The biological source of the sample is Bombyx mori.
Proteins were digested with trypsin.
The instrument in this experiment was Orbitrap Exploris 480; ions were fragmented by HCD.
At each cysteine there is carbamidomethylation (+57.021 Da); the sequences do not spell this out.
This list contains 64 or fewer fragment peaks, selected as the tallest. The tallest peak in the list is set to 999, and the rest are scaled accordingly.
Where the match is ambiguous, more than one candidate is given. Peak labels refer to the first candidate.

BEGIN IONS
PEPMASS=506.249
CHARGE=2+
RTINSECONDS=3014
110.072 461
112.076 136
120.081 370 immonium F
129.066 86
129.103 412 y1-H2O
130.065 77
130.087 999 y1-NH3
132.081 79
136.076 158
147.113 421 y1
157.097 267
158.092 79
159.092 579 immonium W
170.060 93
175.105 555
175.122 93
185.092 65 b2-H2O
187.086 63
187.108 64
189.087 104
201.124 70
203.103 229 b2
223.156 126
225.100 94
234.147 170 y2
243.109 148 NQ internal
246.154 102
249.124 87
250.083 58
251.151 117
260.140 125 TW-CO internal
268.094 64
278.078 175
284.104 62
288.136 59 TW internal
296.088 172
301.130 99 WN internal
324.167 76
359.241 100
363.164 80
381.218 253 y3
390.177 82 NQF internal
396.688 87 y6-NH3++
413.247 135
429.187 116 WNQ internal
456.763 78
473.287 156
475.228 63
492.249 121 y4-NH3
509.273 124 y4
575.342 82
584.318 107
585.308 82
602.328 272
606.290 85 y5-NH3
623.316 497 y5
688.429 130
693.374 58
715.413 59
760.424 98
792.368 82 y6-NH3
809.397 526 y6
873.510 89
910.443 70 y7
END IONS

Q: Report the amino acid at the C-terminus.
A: Lysine (K)

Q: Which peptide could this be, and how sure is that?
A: TTWNQFSK 0.99

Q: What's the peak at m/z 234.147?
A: Peak m/z 234.147 -> y2: the last 2 residues (SK), charge 1+.